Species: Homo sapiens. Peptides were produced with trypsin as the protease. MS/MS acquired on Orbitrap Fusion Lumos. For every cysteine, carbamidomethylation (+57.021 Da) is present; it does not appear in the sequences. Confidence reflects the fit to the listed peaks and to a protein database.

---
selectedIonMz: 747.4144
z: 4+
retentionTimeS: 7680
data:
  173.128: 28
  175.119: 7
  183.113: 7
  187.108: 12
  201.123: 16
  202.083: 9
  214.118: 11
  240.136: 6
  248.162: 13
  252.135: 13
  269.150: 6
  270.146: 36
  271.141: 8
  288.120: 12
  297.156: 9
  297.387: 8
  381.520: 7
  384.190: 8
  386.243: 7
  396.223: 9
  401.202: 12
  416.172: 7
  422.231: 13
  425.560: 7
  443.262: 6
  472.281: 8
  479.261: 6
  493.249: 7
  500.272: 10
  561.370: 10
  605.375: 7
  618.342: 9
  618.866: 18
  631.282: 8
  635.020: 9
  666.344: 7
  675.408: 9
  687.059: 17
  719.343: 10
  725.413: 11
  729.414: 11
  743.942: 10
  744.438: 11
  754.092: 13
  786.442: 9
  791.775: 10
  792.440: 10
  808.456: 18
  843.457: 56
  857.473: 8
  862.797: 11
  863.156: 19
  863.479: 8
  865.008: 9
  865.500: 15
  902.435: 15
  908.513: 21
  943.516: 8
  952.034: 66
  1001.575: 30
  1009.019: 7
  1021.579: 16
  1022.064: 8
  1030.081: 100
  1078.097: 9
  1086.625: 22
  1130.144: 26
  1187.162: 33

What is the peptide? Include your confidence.
LSSLGGVNSLGVSSLEHITHSLLGRPLSR
How sure: 0.99

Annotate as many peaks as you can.
1030.081 (y19^2+); 952.034 (y17^2+); 270.146 (b3-18); 1187.162 (y22^2+); 1001.575 (y18^2+); 173.128 (a2); 1130.144 (y21^2+); 1086.625 (y20^2+); 908.513 (y16^2+); 808.456 (y14^2+); 618.866 (y11^2+); 687.059 (y19^3+); 1021.579 (y19-17^2+); 201.123 (b2); 187.108 (VS internal); 862.797 (y25^3+); 744.438 (y13^2+ isotope); 214.118 (VN internal); 791.775 (y22^3+); 743.942 (y13^2+); 202.083 (NS internal); 635.020 (y17^3+); 1078.097 (y20-17^2+); 675.408 (y12^2+); 865.008 (y15^2+); 472.281 (y4); 943.516 (y17-17^2+); 271.141 (GVN internal); 175.119 (y1); 183.113 (b2-18)

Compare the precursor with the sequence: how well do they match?
From the calculated m/z, 747.4163, an error of -2.5 ppm follows.

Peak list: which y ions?
y1, y4, y11, y12, y13, y14, y15, y16, y17, y18, y19, y20, y21, y22 and y25.